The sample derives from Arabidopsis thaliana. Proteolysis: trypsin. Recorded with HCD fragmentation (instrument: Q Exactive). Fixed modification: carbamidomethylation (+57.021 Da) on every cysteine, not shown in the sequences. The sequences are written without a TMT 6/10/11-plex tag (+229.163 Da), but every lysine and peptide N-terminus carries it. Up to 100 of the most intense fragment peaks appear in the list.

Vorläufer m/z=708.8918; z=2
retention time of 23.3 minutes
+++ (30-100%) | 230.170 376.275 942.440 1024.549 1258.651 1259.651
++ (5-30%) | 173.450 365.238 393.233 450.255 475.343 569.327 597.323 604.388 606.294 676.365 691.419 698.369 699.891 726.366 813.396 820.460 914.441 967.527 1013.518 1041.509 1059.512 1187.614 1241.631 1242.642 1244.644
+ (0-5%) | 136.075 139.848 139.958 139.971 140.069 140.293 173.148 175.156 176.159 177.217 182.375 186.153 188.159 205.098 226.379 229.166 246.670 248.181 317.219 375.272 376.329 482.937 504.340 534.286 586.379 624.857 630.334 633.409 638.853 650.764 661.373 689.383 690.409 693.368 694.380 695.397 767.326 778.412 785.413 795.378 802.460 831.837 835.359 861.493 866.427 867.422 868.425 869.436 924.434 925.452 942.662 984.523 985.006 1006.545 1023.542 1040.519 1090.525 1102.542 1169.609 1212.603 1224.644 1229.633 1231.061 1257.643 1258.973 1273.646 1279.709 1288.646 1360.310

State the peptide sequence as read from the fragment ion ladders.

The 2+ precursor ion, m/z 708.8918, has neutral mass 1415.769 Da.

y fragments, read from the C-terminus, starting with one water and one proton (19.018):
y1 376.275: +357.257 = K(+229.16)
y2 475.343: +99.068 = V
y3 604.388: +129.045 = E
y4 691.419: +87.031 = S
y5 820.460: +129.041 = E
y6 967.527: +147.067 = F
y7 1024.549: +57.022 = G
How far from the last y ion to MH+? 392.23 = Y with the terminal +229.16

Reading from the N-terminal end, the b series starts at a proton (1.007):
b1 393.233: +392.226 = Y with the terminal +229.16
b2 450.255: +57.022 = G
b3 597.323: +147.068 = F
b4 726.366: +129.043 = E
b5 813.396: +87.030 = S
b6 942.440: +129.044 = E
b7 1041.509: +99.069 = V
Taking water and the last b ion from MH+ leaves 357.26 = K(+229.16)

YGFESEVK matches; calculated mass 1415.770 Da.

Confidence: 0.99
Assigned peaks: 376.28 = y1, 475.34 = y2, 604.39 = y3, 691.42 = y4, 820.46 = y5, 967.53 = y6, 1024.55 = y7, 393.23 = b1, 450.26 = b2, 597.32 = b3, 726.37 = b4, 813.40 = b5, 942.44 = b6, 1041.51 = b7, 586.38 = y3-H2O, 1006.55 = y7-H2O, 924.43 = b6-H2O, 365.24 = a1, 569.33 = a3, 698.37 = a4, 914.44 = a6, 1013.52 = a7, 699.89 = precursor-H2O++, 205.10 = internal GF, 136.08 = Imm-Y, 230.17 = intact tag